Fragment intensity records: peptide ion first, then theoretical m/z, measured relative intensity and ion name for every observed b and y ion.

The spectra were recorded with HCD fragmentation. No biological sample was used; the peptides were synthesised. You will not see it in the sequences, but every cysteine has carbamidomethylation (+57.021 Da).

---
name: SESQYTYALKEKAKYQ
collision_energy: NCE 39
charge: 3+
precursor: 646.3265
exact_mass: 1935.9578
x: [147.076,217.082,304.114,310.140,432.173,438.235,447.756,504.298,509.272,539.816,621.348,637.367,671.872,753.404,766.409,894.504,1007.588,1078.625,1241.689,1342.737,1505.800]
I: [519,999,70,470,10,210,50,30,140,50,80,160,50,30,120,120,50,70,40,30,10]
assignment: ["y1","b2","b3","y2","b4","y3","y7^2+","y8^2+","y4","y9^2+","y10^2+","y5","y11^2+","y12^2+","y6","y7","y8","y9","y10","y11","y12"]

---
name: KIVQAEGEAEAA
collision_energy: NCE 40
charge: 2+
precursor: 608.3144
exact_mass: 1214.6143
x: [161.092,242.186,335.200,341.255,469.313,540.350,669.393,726.414,855.457,926.494,1055.537]
I: [999,80,30,220,140,200,250,240,769,579,210]
assignment: ["y2","b2","b6^2+","b3","b4","b5","b6","b7","b8","b9","b10"]

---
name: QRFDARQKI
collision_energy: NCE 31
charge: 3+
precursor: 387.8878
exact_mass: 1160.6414
x: [132.102,260.197,285.167,308.200,387.704,451.733,515.781,547.262,618.299]
I: [210,40,120,330,310,280,490,999,80]
assignment: ["y1","y2","b2","y5^2+","b6^2+","b7^2+","b8^2+","b4","b5"]

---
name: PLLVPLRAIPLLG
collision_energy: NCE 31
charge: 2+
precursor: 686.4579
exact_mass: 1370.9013
x: [189.123,211.144,324.228,399.260,423.297,430.789,535.858,592.400,648.942,739.482,860.572,973.656,1048.688,1161.772,1183.792]
I: [130,659,999,20,480,30,70,90,30,40,40,60,390,340,100]
assignment: ["y2","b2","b3","y4","b4","b8^2+","b10^2+","b11^2+","b12^2+","y7","b8","b9","y10","y11","b11"]

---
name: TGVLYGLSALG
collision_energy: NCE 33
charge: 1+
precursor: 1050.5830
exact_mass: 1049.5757
x: [159.076,189.123,258.145,260.160,371.229,534.292,591.314,680.361,704.398,791.430,862.467]
I: [90,60,999,40,450,330,360,80,250,70,140]
assignment: ["b2","y2","b3","y3","b4","b5","b6","y7","b7","b8","b9"]

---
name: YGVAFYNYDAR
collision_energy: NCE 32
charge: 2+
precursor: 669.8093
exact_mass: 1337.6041
x: [175.119,221.092,246.156,320.160,361.183,391.198,401.180,474.714,524.246,538.266,638.289,801.353,948.421,1019.458,1118.526,1175.548]
I: [90,739,629,450,70,100,10,20,90,10,340,779,859,999,80,180]
assignment: ["y1","b2","y2","b3","y3","b4","y6^2+","y7^2+","y4","b5","y5","y6","y7","y8","y9","y10"]

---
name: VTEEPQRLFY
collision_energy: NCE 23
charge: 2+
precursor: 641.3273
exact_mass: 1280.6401
x: [182.081,201.123,329.150,330.166,412.227,420.714,442.234,459.209,477.256,541.269,550.790,591.793,598.335,684.320,823.446,840.421,952.489,953.505,1081.531,1100.573,1182.579]
I: [290,240,280,70,130,40,20,340,250,160,599,110,80,30,999,120,270,470,440,210,100]
assignment: ["y1","b2","y2","b3","y6^2+","b7^2+","y3","b4","b8^2+","y8^2+","b9^2+","y9^2+","y4","b6","y6","b7","y7","b8","y8","b9","y9"]

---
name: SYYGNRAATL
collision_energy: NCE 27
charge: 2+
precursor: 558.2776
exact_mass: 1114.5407
x: [132.102,233.150,251.103,414.166,433.230,492.730,514.762,531.325,645.368,702.389,741.331,812.369,865.453,883.406,984.453]
I: [70,210,310,30,120,20,10,20,60,529,30,40,999,230,100]
assignment: ["y1","y2","b2","b3","y8^2+","b9^2+","y9^2+","y5","y6","y7","b6","b7","y8","b8","b9"]

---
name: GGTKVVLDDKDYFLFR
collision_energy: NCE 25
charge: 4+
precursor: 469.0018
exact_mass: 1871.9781
x: [115.050,175.119,218.139,271.668,291.674,322.187,328.211,344.193,435.271,443.261,444.559,494.766,542.330,552.280,553.303,564.798,582.340,586.986,605.993,609.793,646.330,655.414,666.335,715.869,719.864,745.403,765.404,770.441,860.430,885.468]
I: [30,60,70,20,30,699,10,30,709,270,60,70,549,230,50,140,90,110,100,999,480,70,490,30,160,40,40,20,60,20]
assignment: ["b2","y1","y3^2+","b6^2+","y4^2+","y2","b7^2+","b4","y3","b5","y10^3+","y7^2+","b6","y8^2+","y13^3+","b11^2+","y4","y14^3+","y15^3+","y9^2+","b12^2+","b7","y10^2+","y11^2+","b13^2+","y5","y12^2+","b8","y6","b9"]

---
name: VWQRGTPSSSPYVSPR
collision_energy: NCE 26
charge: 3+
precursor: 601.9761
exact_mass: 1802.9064
x: [272.172,286.155,311.171,359.204,359.698,364.696,403.214,413.222,456.738,458.272,500.254,538.772,543.770,621.336,627.336,673.828,695.857,718.388,728.384,759.887,805.420,815.405,852.926,892.452,912.469,979.484,999.501,1076.537,1086.533]
I: [20,80,20,150,939,40,120,20,70,240,40,170,60,280,20,20,20,999,320,290,150,20,140,110,90,50,140,60,360]
assignment: ["y2","b2","y5^2+","y3","y6^2+","b6^2+","y7^2+","b7^2+","b8^2+","y4","b9^2+","y10^2+","b10^2+","y5","b5","b12^2+","y13^2+","y6","b6","y14^2+","y7","b15^2+","y15^2+","y8","b8","y9","b9","y10","b10"]

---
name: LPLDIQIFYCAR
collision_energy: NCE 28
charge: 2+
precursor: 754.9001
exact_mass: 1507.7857
x: [175.119,211.144,246.156,324.228,406.187,439.255,552.339,569.250,649.832,680.398,698.358,716.318,793.482,829.403,940.550,957.461,1070.545,1103.614,1185.572,1298.656,1395.709]
I: [50,290,30,90,100,470,180,210,20,250,999,519,100,450,20,709,260,10,360,270,50]
assignment: ["y1","b2","y2","b3","y3","b4","b5","y4","y10^2+","b6","y11^2+","y5","b7","y6","b8","y7","y8","b9","y9","y10","y11"]

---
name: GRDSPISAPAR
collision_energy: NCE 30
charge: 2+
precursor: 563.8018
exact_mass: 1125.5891
x: [175.119,214.130,329.157,343.209,356.211,414.246,416.189,501.278,626.326,711.415,713.358,784.395,798.447,913.474,952.485]
I: [979,300,719,260,200,200,210,420,210,999,190,949,879,759,669]
assignment: ["y1","b2","b3","y3","y7^2+","y4","b4","y5","b6","y7","b7","b8","y8","y9","b10"]

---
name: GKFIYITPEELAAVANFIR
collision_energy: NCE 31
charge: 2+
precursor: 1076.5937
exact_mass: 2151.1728
x: [175.119,186.124,288.203,333.192,435.271,446.276,549.314,552.314,609.340,620.352,665.362,715.886,719.420,722.424,790.457,823.471,861.494,974.578,1049.567,1103.621,1232.663,1291.693,1329.716,1430.764,1433.767,1543.848,1706.911,1819.995]
I: [70,240,20,280,20,350,40,40,340,110,50,10,50,320,70,300,80,90,10,60,40,10,999,539,20,200,120,20]
assignment: ["y1","b2","y2","b3","y3","b4","y4","y10^2+","b5","y5","y12^2+","y13^2+","y6","b6","y7","b7","y8","y9","b9","y10","y11","b11","y12","y13","b13","y14","y15","y16"]

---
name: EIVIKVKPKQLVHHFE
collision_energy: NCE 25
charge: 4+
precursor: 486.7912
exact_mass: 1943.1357
x: [148.060,243.134,295.129,497.293,534.987,567.806,568.010,569.247,599.701,605.705,745.436]
I: [166,83,166,333,416,250,999,166,250,83,83]
assignment: ["y1","b2","y2","y12^3+","y13^3+","y9^2+","y14^3+","y4","b15^3+","y15^3+","y12^2+"]